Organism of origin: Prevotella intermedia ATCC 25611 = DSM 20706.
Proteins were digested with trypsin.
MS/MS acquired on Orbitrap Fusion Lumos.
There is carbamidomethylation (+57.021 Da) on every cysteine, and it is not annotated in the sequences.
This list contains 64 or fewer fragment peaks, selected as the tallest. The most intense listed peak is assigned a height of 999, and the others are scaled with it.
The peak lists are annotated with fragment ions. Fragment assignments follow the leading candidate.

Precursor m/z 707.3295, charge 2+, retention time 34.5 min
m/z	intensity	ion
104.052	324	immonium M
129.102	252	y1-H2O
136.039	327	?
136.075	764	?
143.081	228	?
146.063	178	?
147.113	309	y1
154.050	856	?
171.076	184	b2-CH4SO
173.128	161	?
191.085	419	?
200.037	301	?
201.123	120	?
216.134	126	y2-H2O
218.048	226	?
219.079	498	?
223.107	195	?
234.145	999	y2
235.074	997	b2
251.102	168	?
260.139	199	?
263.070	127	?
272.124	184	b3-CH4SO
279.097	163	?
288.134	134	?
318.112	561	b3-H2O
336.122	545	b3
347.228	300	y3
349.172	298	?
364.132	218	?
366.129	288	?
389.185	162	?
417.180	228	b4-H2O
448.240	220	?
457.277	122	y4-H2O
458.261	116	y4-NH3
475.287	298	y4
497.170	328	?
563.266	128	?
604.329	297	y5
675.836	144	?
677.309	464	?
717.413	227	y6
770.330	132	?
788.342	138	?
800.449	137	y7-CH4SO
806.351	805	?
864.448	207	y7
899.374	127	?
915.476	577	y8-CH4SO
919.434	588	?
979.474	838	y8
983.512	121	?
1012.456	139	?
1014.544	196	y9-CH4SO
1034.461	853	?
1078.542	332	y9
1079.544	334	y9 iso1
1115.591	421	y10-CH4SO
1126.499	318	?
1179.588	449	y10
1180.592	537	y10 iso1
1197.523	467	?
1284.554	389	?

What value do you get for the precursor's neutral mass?
The value is 1412.644 Da, the product of (m/z − 1.00728) and 2.

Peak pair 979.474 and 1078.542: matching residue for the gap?
The step is 99.068; valine (V) has residue mass 99.068 and matches it.

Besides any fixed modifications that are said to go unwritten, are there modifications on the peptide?
Yes, the peptide is modified: oxidation on M2 and oxidation on M6.

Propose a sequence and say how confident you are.
  SM[+15.9949]TVDM[+15.9949]LEQLSK (very high)
Further peaks fit a co-eluting peptide: MSYDIENDVDSK (2+, m/z 708.30): 219.079 b2, 349.172 y3, 448.240 y4, 497.170 b4, 563.266 y5, 677.309 y6, 806.351 y7, 919.434 y8, 1034.461 y9, 1197.523 y10, 1284.554 y11